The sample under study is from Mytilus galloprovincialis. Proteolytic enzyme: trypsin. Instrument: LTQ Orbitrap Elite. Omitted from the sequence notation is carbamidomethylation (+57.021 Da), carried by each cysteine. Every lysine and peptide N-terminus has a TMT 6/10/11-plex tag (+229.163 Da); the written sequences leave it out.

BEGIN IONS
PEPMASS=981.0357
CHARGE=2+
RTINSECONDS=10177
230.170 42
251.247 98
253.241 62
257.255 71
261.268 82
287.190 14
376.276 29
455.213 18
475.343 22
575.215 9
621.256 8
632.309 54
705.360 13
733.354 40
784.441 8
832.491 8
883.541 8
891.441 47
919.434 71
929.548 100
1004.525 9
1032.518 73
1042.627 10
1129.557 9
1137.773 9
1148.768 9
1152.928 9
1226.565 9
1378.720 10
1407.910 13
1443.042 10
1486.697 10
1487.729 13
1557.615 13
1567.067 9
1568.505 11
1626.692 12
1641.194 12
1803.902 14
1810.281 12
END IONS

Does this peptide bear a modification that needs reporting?
No reportable modification.

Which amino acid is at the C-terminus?
Lysine, symbol K.

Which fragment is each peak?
{"y6": 929.548, "b7": 1032.518, "b6": 919.434, "b4": 632.309, "a6": 891.441, "intact tag": 230.170, "b5": 733.354, "y1": 376.276, "y2": 475.343, "internal PLED": 455.213, "b1": 287.190, "a5": 705.360, "y7": 1042.627, "b8": 1129.557, "a7": 1004.525, "y5": 832.491}

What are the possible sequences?
GTEDTWLPLEDVK
P(correct): 99%

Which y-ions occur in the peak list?
y1, y2, y5, y6 and y7.

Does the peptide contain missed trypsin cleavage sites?
No.